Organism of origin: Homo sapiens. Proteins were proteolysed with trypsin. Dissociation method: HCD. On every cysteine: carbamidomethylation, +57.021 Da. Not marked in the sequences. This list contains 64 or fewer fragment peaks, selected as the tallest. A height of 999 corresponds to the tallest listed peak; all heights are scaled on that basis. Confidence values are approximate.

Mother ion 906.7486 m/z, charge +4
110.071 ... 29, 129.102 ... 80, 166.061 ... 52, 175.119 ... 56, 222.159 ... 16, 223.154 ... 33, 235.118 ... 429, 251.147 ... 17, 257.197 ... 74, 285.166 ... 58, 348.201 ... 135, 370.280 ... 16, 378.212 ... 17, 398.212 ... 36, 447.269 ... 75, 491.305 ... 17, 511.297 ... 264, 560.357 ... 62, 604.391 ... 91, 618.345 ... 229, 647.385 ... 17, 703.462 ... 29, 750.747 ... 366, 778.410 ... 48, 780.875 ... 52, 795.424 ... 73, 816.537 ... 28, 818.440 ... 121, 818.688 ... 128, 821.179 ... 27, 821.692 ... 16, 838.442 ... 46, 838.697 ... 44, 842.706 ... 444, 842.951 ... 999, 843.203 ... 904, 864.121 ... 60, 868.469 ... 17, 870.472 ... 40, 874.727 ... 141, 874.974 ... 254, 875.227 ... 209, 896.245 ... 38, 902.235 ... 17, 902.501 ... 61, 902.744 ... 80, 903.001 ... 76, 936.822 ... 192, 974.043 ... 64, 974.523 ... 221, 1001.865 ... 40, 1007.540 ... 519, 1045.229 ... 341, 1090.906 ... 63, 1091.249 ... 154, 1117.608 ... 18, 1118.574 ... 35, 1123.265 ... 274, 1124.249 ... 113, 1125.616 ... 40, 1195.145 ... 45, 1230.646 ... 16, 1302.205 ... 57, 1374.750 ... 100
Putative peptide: KKPHIVISMPQDFRPVSSIIDVDILPETHRR (confidence 0.90)
Chemical formula: C162H267N47O45S; Calculated mass: 3622.9770 Da; Precursor neutral mass: 3622.965 Da; Residues the ladder does not order: S8-M9, P10-D12, F13-R14, P15-D21, V22-D23, P26-E27, T28-R30
Assignments:
m/z 110.071: imm H
m/z 129.102: b2++
m/z 175.119: y1
m/z 223.154: internal HI-CO
m/z 235.118: internal PH
m/z 251.147: internal HI
m/z 257.197: b2
m/z 285.166: y4++
m/z 348.201: internal PHI
m/z 398.212: y6++
m/z 447.269: internal PHIV
m/z 491.305: b4
m/z 511.297: y8++
m/z 560.357: internal PHIVI
m/z 604.391: b5
m/z 618.345: y10++
m/z 647.385: internal PHIVIS
m/z 703.462: b6
m/z 750.747: y19+++
m/z 795.424: y6
m/z 816.537: b7
m/z 818.440: y28++++
m/z 818.688: y28++++ isotope
m/z 842.706: y29++++
m/z 842.951: y29++++ isotope
m/z 843.203: y29++++ 2nd isotope
m/z 864.121: y22+++
m/z 868.469: b23+++
m/z 874.727: y30++++
m/z 874.974: y30++++ isotope
m/z 875.227: y30++++ 2nd isotope
m/z 902.235: p-H2O++++
m/z 902.501: p-NH3++++
m/z 902.744: p-NH3++++ isotope
m/z 903.001: p-NH3++++ 2nd isotope
m/z 936.822: y24+++
m/z 974.043: y17++
m/z 974.523: y25+++
m/z 1007.540: y26+++
m/z 1045.229: y27+++
m/z 1090.906: y28+++
m/z 1091.249: y28+++ isotope
m/z 1123.265: y29+++
m/z 1125.616: y19++
m/z 1195.145: b21++
m/z 1302.205: b23++
m/z 1374.750: b12